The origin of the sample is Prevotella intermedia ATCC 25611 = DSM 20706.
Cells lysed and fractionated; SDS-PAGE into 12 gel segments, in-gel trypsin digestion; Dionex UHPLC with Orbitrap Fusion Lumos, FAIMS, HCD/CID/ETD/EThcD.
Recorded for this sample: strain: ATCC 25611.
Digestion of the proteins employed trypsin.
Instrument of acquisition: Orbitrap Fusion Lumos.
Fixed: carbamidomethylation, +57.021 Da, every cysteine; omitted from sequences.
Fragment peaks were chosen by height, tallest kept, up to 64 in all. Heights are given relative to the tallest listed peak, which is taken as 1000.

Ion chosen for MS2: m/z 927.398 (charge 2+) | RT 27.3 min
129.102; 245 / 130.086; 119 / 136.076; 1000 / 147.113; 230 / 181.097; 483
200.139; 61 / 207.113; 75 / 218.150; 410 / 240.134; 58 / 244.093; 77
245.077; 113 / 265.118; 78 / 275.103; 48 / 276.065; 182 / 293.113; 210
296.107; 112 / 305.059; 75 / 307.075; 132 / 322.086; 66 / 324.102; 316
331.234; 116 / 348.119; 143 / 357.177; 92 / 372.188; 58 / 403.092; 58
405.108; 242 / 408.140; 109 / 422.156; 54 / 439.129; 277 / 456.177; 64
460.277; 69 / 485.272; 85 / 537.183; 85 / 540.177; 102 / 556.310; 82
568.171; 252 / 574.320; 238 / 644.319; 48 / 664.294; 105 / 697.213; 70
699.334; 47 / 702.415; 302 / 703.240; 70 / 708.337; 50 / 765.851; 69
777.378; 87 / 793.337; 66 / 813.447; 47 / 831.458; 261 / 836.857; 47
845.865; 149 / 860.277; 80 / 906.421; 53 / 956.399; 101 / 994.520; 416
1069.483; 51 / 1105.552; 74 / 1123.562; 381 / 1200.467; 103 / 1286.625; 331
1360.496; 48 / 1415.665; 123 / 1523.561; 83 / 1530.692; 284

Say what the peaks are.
{"y1 +K": 147.113, "y2 +A": 218.150, "y3 +I": 331.234, "y4 +E": 460.277, "y5 +N": 574.320, "y6 +K": 702.415, "y7 +E": 831.458, "y8 +Y": 994.520, "y9 +E": 1123.562, "y10 +Y": 1286.625, "y11 +E": 1415.665, "y11++": 708.337, "y12 +D": 1530.692, "y12++": 765.851, "y13++ +C": 845.865, "b2 +YC": 324.102, "b3 +D": 439.129, "b4 +E": 568.171, "b6 +YE": 860.277, "b11": 1523.561, "y1-H2O": 129.102, "y1-NH3": 130.086, "y2-H2O": 200.139, "y5-H2O": 556.310, "y7-H2O": 813.447, "y9-H2O": 1105.552, "y11-H2O++": 699.334, "y13-H2O++": 836.857, "a2": 296.107, "a4": 540.177, "int. NE": 244.093, "int. DE": 245.077, "int. EY-CO": 265.118, "int. EY-H2O": 275.103, "int. CD": 276.065, "int. EY": 293.113, "int. NEI": 357.177, "int. EKN": 372.188, "int. CDE": 405.108, "int. DEY": 408.140, "int. EYE": 422.156, "int. YEY": 456.177, "int. KNEI": 485.272, "int. DEYE": 537.183, "Y immonium": 136.076}

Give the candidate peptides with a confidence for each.
YCDEYEYEKNEIAK
How sure: confident